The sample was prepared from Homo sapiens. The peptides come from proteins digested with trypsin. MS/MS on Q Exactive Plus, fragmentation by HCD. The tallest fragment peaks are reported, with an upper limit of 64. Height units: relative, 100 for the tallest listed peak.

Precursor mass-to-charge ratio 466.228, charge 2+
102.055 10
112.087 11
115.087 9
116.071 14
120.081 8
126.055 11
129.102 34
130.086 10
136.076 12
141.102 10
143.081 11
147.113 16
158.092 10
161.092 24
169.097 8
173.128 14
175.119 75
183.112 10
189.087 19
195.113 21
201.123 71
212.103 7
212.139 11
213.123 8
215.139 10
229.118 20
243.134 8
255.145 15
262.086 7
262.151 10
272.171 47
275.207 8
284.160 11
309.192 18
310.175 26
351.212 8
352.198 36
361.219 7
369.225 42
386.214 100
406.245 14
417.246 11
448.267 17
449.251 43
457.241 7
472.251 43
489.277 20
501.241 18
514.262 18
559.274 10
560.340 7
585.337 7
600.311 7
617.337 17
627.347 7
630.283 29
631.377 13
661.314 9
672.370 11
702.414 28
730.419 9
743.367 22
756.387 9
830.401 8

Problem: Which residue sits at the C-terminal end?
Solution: R, that is, arginine.

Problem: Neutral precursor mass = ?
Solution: First m/z − 1.00728, then × 2: 930.441 Da.

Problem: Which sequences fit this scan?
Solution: TSLEDPNR - confident, 99%

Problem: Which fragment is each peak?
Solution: imm(E) = 102.06, imm(R-NH3) = 112.09, y1-NH3 = 158.09, a2 = 161.09, y1 = 175.12, b2 = 189.09, b3-H2O = 284.16, y3 = 386.21, y4 = 501.24, y5 = 630.28, y6 = 743.37, y7 = 830.40

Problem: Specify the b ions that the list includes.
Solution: b2.

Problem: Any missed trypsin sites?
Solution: The peptide contains none.